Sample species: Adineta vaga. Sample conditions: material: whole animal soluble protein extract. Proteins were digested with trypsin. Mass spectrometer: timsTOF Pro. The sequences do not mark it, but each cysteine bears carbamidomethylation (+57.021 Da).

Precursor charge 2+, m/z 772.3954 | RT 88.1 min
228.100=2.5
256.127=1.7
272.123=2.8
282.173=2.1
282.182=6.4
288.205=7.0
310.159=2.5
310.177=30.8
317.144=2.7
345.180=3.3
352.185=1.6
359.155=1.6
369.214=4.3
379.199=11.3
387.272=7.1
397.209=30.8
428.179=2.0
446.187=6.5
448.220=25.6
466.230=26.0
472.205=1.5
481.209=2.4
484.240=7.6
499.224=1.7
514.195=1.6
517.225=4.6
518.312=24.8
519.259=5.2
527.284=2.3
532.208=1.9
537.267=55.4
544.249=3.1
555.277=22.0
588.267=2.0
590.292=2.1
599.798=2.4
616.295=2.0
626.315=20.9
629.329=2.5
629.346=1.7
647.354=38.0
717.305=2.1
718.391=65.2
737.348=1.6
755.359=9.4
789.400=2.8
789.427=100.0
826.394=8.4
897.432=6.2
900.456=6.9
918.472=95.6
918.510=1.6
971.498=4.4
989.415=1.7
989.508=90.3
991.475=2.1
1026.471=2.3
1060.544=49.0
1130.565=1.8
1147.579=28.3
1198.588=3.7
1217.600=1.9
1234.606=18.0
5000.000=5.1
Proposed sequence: [Gln->pyro-Glu]-QVVSSAAEAAEMVLR
ID confidence: high
Molecular formula: C65H110N18O23S
Calculated monoisotopic mass: 1542.7712 Da
Error: +3.3 ppm
Bond coverage: 11 of 14
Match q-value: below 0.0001
Measured neutral mass: 1542.776 Da
Order not shown by the fragments: Q1-V3, L14-R15
Peak assignments: {"789.427": "y(7)", "918.472": "y(8)", "989.508": "y(9)", "718.391": "y(6)", "537.267": "b(6)-H2O", "1060.544": "y(10)", "647.354": "y(5)", "310.177": "b(3)", "397.209": "b(4)", "1147.579": "y(11)", "466.230": "b(5)-H2O", "518.312": "y(4)", "555.277": "b(6)", "626.315": "b(7)", "1234.606": "y(12)", "379.199": "b(4)-H2O", "755.359": "b(8)", "826.394": "b(9)", "484.240": "b(5)", "387.272": "y(3)", "288.205": "y(2)", "900.456": "y(8)-H2O", "282.182": "a(3)", "897.432": "b(10)", "971.498": "y(9)-H2O", "369.214": "a(4)", "345.180": "VSSA internal", "272.123": "AAE internal", "317.144": "SSAA internal", "527.284": "a(6)", "1026.471": "b(11)", "629.346": "y(5)-H2O", "359.155": "SAAE internal", "737.348": "b(8)-H2O"}